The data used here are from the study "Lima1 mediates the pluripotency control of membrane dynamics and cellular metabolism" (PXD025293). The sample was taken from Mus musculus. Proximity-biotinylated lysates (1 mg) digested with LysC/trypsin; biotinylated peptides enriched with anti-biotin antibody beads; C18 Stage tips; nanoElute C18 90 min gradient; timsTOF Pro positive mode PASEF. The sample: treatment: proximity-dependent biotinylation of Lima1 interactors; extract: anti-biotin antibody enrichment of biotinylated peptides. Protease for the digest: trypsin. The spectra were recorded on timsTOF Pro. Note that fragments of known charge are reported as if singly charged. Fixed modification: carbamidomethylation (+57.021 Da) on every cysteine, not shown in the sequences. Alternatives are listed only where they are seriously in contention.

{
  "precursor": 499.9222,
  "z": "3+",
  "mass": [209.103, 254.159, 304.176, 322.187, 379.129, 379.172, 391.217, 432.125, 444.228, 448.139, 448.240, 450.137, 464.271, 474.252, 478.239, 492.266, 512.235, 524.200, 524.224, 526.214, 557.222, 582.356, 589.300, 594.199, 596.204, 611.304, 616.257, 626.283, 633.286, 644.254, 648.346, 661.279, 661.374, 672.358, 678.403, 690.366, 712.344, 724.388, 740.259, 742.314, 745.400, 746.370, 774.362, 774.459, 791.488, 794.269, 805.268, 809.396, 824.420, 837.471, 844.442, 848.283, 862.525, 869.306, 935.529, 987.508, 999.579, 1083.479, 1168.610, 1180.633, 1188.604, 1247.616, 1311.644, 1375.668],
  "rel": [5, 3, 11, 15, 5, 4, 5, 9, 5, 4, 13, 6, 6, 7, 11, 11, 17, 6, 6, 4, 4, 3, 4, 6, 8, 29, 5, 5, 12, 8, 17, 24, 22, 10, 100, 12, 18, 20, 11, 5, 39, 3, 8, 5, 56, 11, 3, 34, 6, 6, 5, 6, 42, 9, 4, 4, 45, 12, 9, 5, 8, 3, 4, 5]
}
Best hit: NTNHGHILVDYSK - 99%
PTMs: none; Formula: C65H100N20O21; Explained intensity: 19%; Backbone bonds with an ion: 6 of 12; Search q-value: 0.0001; Neutral mass: 1496.745 Da; Peptide ends: one end was not made by the enzyme
Annotation: 379.172 [b7-NH3^2]; 444.228 [b8^2]; 512.235 [y4]; 524.224 [b5]; 611.304 [y5]; 633.286 [a6]; 644.254 [b6-NH3]; 661.279 [b6]; 724.388 [y6]; 746.370 [a7]; 774.362 [b7]; 837.471 [y7]; 1168.610 [y10]